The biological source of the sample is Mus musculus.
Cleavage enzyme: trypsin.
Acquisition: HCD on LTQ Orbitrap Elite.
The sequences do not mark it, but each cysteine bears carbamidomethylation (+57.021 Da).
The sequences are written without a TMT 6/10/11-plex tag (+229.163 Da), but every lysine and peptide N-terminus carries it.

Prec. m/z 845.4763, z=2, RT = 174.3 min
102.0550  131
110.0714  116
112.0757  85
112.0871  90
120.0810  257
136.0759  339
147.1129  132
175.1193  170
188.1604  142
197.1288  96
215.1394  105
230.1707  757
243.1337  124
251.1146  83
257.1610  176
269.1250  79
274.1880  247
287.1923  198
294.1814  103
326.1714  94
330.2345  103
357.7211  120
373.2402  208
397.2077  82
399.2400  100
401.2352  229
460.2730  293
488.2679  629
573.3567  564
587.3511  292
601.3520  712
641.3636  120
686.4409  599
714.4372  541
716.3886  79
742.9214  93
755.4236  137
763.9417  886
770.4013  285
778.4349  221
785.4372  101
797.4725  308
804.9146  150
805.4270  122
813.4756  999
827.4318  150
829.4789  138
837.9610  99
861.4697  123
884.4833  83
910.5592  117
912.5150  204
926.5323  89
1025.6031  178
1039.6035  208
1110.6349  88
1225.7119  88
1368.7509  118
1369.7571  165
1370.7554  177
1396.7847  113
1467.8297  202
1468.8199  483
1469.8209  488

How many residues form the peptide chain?
13 amino acid residues.

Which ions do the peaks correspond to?
- y2, 274.19
- y5, 587.35
- y6, 716.39
- y7, 829.48
- b1, 287.19
- b2, 401.24
- b3, 488.27
- b4, 601.35
- b5, 714.44
- b6, 861.47
- y2-NH3, 257.16
- y8-CH4SO, 912.52
- y9-CH4SO, 1025.60
- y11-CH4SO, 1225.71
- b6-CH4SO, 797.47
- b7-CH4SO, 910.56
- b8-CH4SO, 1039.60
- b9-CH4SO, 1110.63
- a2, 373.24
- a3, 460.27
- a4, 573.36
- a5, 686.44
- parent-CH4SO(2+), 813.48
- imm. E, 102.06
- imm. R-NH3, 112.09
- intact tag, 230.17

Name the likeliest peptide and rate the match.
GNSIIM[+15.9949]LEALERV, probability 99%

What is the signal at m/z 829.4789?
Assignment for m/z 829.4789: y7, i.e. the last 7 residues (LEALERV), charge 1+.